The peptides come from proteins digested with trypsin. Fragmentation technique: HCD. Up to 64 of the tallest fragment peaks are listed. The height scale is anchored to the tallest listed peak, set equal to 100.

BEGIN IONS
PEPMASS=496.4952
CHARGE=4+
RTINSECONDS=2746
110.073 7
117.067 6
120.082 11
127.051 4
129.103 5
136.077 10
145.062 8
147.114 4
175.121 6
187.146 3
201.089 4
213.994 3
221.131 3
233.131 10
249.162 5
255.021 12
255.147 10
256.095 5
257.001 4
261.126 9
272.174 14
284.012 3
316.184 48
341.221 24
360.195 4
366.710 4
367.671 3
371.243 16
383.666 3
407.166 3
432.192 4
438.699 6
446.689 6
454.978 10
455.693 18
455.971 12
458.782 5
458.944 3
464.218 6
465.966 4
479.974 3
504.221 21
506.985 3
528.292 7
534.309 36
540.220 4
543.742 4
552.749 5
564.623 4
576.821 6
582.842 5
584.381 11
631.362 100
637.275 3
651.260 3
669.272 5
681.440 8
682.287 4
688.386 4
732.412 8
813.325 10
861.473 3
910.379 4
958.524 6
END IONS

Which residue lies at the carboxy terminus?
Arginine (R).

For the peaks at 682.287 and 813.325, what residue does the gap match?
Difference 131.038, in line with methionine (M) (residue mass 131.040).

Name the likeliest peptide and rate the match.
GSEAEAHMPPPFTPYVPR
Match confidence: secure

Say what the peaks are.
175.121 (y1) | 272.174 (y2) | 371.243 (y3) | 534.309 (y4) | 631.362 (y5) | 316.184 (y5²⁺) | 732.412 (y6) | 366.710 (y6²⁺) | 145.062 (b2) | 682.287 (b7) | 813.325 (b8) | 407.166 (b8²⁺) | 910.379 (b9) | 455.693 (b9²⁺) | 504.221 (b10²⁺) | 552.749 (b11²⁺) | 255.147 (y2-NH3) | 861.473 (y7-H2O) | 958.524 (y8-H2O) | 528.292 (y9-H2O²⁺) | 576.821 (y10-H2O²⁺) | 127.051 (b2-H2O) | 256.095 (b3-H2O) | 446.689 (b9-H2O²⁺) | 543.742 (b11-H2O²⁺) | 117.067 (a2) | 201.089 (int EA) | 233.131 (int PY-CO) | 261.126 (int PY) | 360.195 (int PYV) | 110.073 (imm. H) | 120.082 (imm. F) | 136.077 (imm. Y)

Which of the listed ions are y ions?
y1, y2, y3, y4, y5 and y6.